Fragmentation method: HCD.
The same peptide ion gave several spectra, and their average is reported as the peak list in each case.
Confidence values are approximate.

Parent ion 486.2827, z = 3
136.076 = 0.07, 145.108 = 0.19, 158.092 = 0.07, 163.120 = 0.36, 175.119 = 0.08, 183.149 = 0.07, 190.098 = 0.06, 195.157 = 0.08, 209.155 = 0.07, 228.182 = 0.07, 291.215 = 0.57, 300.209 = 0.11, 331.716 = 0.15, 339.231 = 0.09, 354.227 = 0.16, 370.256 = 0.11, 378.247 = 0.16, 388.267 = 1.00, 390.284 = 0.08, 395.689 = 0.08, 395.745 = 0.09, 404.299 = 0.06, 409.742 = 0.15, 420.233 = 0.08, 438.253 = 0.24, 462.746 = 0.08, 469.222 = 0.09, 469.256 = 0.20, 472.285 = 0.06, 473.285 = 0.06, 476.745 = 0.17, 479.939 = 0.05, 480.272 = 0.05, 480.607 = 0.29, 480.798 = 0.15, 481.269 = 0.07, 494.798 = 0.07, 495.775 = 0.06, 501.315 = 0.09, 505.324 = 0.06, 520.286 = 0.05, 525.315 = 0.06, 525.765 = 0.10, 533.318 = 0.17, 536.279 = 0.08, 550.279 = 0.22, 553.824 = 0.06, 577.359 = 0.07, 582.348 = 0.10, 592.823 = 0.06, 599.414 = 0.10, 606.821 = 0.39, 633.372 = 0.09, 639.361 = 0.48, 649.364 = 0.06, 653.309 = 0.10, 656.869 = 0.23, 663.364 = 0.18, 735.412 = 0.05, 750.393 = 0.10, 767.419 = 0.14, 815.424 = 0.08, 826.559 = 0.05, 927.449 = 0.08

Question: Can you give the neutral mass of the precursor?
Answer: 1455.826 Da, calculated as (m/z − 1.00728) × 3.

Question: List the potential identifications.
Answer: {"[iTRAQ4plex]-K[iTRAQ4plex]LC[Carbamidomethyl]QGLFFR": "99%"}

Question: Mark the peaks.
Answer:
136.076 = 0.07 unknown, 145.108 = 0.19 intact tag, 158.092 = 0.07 y1-NH3, 163.120 = 0.36 unknown, 175.119 = 0.08 y1, 183.149 = 0.07 unknown, 190.098 = 0.06 unknown, 195.157 = 0.08 unknown, 209.155 = 0.07 b1++, 228.182 = 0.07 unknown, 291.215 = 0.57 unknown, 300.209 = 0.11 unknown, 331.716 = 0.15 unknown, 339.231 = 0.09 unknown, 354.227 = 0.16 unknown, 370.256 = 0.11 unknown, 378.247 = 0.16 unknown, 388.267 = 1.00 unknown, 390.284 = 0.08 unknown, 395.689 = 0.08 unknown, 395.745 = 0.09 unknown, 404.299 = 0.06 unknown, 409.742 = 0.15 b4++, 420.233 = 0.08 unknown, 438.253 = 0.24 b5++, 462.746 = 0.08 unknown, 469.222 = 0.09 unknown, 469.256 = 0.20 y3, 472.285 = 0.06 unknown, 473.285 = 0.06 unknown, 476.745 = 0.17 unknown, 479.939 = 0.05 unknown, 480.272 = 0.05 unknown, 480.607 = 0.29 precursor-NH3+++, 480.798 = 0.15 unknown, 481.269 = 0.07 unknown, 494.798 = 0.07 b6++, 495.775 = 0.06 unknown, 501.315 = 0.09 unknown, 505.324 = 0.06 unknown, 520.286 = 0.05 unknown, 525.315 = 0.06 unknown, 525.765 = 0.10 unknown, 533.318 = 0.17 unknown, 536.279 = 0.08 unknown, 550.279 = 0.22 unknown, 553.824 = 0.06 unknown, 577.359 = 0.07 unknown, 582.348 = 0.10 unknown, 592.823 = 0.06 unknown, 599.414 = 0.10 unknown, 606.821 = 0.39 unknown, 633.372 = 0.09 unknown, 639.361 = 0.48 y5, 649.364 = 0.06 unknown, 653.309 = 0.10 unknown, 656.869 = 0.23 unknown, 663.364 = 0.18 unknown, 735.412 = 0.05 unknown, 750.393 = 0.10 y6-NH3, 767.419 = 0.14 y6, 815.424 = 0.08 unknown, 826.559 = 0.05 unknown, 927.449 = 0.08 y7

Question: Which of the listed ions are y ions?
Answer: y1, y3, y5, y6 and y7.

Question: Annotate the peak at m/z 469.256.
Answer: That's y3 at m/z 469.256, in other words the last 3 residues (FFR), charge 1+.

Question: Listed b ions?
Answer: b1, b4, b5 and b6.